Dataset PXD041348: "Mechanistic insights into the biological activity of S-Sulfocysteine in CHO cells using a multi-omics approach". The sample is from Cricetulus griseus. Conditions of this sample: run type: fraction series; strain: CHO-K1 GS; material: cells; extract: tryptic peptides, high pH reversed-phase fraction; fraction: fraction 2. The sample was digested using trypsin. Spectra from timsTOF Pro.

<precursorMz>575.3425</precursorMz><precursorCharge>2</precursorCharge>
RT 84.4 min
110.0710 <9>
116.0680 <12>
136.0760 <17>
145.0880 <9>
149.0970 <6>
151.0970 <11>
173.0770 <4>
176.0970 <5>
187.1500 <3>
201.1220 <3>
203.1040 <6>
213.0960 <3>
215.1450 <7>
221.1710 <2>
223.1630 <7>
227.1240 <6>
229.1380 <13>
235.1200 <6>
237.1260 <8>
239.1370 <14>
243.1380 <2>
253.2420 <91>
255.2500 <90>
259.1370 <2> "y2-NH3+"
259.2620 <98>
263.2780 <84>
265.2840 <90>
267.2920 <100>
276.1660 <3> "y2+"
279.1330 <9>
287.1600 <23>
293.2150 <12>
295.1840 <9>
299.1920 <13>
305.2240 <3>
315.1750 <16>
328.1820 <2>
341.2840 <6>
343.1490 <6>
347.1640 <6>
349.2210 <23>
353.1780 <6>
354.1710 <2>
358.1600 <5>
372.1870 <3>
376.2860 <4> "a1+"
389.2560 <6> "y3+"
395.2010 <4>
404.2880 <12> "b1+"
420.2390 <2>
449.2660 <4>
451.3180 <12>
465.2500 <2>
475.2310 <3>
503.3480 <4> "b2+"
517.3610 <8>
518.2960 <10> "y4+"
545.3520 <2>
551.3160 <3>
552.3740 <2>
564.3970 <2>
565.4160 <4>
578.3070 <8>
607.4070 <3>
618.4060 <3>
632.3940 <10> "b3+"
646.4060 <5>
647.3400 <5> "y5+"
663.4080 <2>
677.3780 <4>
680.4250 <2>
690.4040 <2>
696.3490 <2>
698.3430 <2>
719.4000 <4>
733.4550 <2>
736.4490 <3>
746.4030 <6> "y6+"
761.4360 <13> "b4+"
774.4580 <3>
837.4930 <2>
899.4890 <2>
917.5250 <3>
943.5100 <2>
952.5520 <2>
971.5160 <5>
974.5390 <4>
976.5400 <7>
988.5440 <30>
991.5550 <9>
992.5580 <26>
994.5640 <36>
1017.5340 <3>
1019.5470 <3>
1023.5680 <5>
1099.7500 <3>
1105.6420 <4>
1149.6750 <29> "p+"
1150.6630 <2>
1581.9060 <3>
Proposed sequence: [TMTpro]-VVEELTR
Confidence in the match: 0.90
Other contenders: none
Molecular formula: C44[13C]7H89N11[15N]2O16; Share of listed intensity explained: 9%; Backbone bonds with an ion: 5 of 6; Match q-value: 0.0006